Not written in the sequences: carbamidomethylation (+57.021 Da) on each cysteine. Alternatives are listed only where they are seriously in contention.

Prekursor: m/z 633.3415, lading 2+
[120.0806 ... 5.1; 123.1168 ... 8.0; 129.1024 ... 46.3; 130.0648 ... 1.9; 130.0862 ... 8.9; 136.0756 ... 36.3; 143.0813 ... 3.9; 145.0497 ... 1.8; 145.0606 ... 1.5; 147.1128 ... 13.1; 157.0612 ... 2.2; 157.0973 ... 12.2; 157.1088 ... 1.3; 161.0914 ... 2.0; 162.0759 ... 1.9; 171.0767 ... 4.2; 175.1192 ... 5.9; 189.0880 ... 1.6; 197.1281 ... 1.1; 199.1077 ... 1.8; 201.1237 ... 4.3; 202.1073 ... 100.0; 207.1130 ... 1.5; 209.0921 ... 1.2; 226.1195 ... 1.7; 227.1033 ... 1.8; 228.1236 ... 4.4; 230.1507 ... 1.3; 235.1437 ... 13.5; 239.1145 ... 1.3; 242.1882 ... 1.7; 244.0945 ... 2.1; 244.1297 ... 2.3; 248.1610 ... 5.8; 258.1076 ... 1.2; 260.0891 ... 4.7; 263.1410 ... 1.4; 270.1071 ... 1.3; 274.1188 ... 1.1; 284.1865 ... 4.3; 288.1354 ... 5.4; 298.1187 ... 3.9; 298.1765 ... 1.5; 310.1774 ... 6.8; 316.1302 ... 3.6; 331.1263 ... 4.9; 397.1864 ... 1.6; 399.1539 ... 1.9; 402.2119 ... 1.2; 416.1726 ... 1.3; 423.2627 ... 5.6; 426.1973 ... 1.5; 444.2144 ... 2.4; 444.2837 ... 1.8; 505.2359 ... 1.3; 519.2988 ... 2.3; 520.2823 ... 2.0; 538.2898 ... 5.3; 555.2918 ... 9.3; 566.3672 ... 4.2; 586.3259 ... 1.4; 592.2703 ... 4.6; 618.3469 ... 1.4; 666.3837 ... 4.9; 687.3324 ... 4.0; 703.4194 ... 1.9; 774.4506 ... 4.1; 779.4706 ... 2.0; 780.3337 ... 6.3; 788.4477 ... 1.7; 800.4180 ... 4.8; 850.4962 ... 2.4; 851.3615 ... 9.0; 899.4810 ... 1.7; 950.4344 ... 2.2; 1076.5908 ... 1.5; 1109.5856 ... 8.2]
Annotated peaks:
y1: 147.11
y2: 310.18
y3: 423.26
y4: 538.29
y5: 666.38
y6: 779.47
y7: 850.50
y10: 1109.59
y10++: 555.29
b1: 157.10
b2: 244.13
b4: 416.17
y1-NH3: 130.09
y4-H2O: 520.28
b2-H2O: 226.12
a1: 129.10
internal GDA: 244.09
internal SGD: 260.09
internal SGDA: 331.13
immonium Y: 136.08
Sequences that fit:
* (+43.01)-ISGDALKDLYK [good, 90%]
Modifications: carbamylation on the N-terminus; Calculated monoisotopic mass: 1264.6663 Da; Share of listed intensity explained: 40%; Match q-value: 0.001; Order not shown by the fragments: G3-D4

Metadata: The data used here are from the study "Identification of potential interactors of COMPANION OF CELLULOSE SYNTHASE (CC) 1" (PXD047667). Sample origin: Arabidopsis thaliana. Experimental condition: material: seedlings; time: 10 days growth; medium: liquid half-strength Murashige and Skoog with 1% sucrose; extract: microsomal fraction, anti-GFP immunoprecipitation. The peptides come from proteins digested with trypsin. Mass spectrometer: Q Exactive HF. Fragmentation method: HCD.